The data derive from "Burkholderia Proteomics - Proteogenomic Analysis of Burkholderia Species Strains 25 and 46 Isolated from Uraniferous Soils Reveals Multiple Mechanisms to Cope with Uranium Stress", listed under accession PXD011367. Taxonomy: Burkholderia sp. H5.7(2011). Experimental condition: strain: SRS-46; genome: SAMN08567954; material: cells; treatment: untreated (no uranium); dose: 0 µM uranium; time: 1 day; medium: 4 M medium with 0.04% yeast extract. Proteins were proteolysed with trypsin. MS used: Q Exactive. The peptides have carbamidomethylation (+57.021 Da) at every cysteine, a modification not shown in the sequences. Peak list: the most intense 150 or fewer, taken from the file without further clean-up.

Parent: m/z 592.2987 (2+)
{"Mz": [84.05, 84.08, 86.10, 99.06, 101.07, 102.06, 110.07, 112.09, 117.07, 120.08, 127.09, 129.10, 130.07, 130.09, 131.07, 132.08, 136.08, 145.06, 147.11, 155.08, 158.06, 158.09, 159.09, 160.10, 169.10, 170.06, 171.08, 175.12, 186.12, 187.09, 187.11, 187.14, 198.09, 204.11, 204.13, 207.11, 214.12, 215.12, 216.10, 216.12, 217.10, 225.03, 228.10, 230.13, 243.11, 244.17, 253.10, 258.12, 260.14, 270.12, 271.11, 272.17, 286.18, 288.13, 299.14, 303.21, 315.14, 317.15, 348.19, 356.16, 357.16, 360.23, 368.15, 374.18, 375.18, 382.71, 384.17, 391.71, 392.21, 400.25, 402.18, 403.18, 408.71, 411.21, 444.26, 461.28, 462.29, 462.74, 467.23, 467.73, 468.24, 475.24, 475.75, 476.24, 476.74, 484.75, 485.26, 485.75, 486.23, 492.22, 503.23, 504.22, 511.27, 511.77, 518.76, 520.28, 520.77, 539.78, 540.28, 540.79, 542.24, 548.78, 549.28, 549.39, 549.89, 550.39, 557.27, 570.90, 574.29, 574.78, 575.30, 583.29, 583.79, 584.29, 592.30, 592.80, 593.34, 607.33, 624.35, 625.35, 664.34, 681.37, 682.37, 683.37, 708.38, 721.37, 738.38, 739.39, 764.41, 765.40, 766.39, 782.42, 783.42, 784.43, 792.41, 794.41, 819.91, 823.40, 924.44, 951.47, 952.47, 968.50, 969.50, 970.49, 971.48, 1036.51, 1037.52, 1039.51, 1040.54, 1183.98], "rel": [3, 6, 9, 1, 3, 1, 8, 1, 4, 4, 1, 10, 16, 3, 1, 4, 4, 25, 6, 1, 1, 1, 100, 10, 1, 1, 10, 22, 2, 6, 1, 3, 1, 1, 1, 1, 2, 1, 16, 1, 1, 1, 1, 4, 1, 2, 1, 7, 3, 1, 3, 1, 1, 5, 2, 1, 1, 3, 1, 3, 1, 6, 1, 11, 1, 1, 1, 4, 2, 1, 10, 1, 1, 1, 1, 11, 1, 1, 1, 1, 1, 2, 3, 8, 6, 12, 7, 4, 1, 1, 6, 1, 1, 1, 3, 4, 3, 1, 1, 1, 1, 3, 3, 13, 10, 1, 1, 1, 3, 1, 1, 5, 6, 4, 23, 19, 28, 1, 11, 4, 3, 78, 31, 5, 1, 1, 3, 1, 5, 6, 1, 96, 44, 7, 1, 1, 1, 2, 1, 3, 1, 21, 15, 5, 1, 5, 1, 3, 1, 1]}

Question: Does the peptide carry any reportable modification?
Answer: Modifications to report: none.

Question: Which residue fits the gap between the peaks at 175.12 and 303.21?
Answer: Observed difference: 128.09. Matching residue: lysine (K). Residue mass: 128.09.

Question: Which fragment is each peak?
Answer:
84.08,imm K-NH3
112.09,imm R-NH3
117.07,a2+
136.08,imm Y
145.06,b2+
158.09,y1-NH3+
159.09,imm W
160.10,imm W M+1
175.12,y1+
186.12,internal GK
198.09,b3-H2O+
216.10,b3+
217.10,b3+ M+1
230.13,internal AW-CO
258.12,internal AW
260.14,internal WT-CO
270.12,internal WT-H2O
286.18,y2-NH3+
288.13,internal WT
303.21,y2+
315.14,internal GAW
360.23,y3+
374.18,a4+
375.18,a4+ M+1
382.71,y7-H2O++
384.17,b4-H2O+
391.71,y7++
392.21,y7++ M+1
402.18,b4+
403.18,b4+ M+1
444.26,y4-NH3+
461.28,y4+
462.29,y4+ M+1
475.75,y8-H2O++
476.24,y8-NH3++
476.74,y8-NH3++ M+1
484.75,y8++
503.23,b5+
504.22,b5+ M+1
511.27,y9-H2O++
511.77,y9-H2O++ M+1
520.28,y9++
520.77,y9++ M+1
539.78,y10-H2O++
540.28,y10-H2O++ M+1
542.24,b6-H2O+
548.78,y10++
549.28,y10++ M+1
583.29,prec-H2O++
583.79,prec-H2O++ M+1
592.30,prec++
592.80,prec++ M+1
607.33,y5-NH3+
624.35,y5+
625.35,y5+ M+1
664.34,y6-NH3+
681.37,y6+
682.37,y6+ M+1
683.37,y6+ M+2
764.41,y7-H2O+
782.42,y7+
783.42,y7+ M+1
784.43,y7+ M+2
951.47,y8-NH3+
952.47,y8-NH3+ M+1
968.50,y8+
969.50,y8+ M+1

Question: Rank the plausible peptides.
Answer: SGAWTGYTGKR (very strong, 99%)

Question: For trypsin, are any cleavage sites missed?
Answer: Total missed: 1 (after K10).

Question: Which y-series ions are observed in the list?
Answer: y1, y2, y3, y4, y5, y6, y7, y8, y9 and y10.

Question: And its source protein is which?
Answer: Glucose-6-phosphate isomerase (pgi, A0AA40UZ99, Burkholderia ubonensis), residues 130 to 140; the same sequence is also encoded elsewhere (other genes: 1).

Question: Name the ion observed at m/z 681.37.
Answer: m/z 681.37 represents y6+, namely the last 6 residues (GYTGKR), charge 1+.